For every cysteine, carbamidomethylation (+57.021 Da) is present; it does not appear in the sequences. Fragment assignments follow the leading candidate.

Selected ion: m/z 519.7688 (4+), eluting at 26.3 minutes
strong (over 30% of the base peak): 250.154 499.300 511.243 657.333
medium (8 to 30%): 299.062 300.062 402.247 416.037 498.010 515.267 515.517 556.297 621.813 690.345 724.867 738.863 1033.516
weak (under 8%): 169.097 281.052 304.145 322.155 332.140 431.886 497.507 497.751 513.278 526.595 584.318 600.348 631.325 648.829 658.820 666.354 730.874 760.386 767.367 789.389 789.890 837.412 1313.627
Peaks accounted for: y4 402.247, y5 +P 499.300, y5 2+ 250.154, y6 +T 600.348, b2 +AP 169.097, b10 2+ 556.297, b11 2+ +M 621.813, b12 2+ +A 657.333, b13 2+ +Y 738.863, b14 2+ +T 789.389, b14 3+ 526.595, p-H2O 4+ 515.267, p-NH3 4+ 515.517, b14 2+ iso1 789.890
Peptide: APLKDRDDLSMAYTPGVAR
Match probability: 90%
Lower-ranked matches: n/a
Calculated monoisotopic mass: 2075.0470 Da
Precursor neutral mass: 2075.046 Da
Order not shown by the fragments: A1-P2, L3-S10, G16-R19

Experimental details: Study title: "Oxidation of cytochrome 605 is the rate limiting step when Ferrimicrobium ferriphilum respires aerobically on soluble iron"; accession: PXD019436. The sample under study is from Ferrimicrobium acidiphilum DSM 19497. The sample: strain: DSM 19497; material: cells. Proteolysis: trypsin. The instrument in this experiment was Orbitrap Fusion; ions were fragmented by HCD.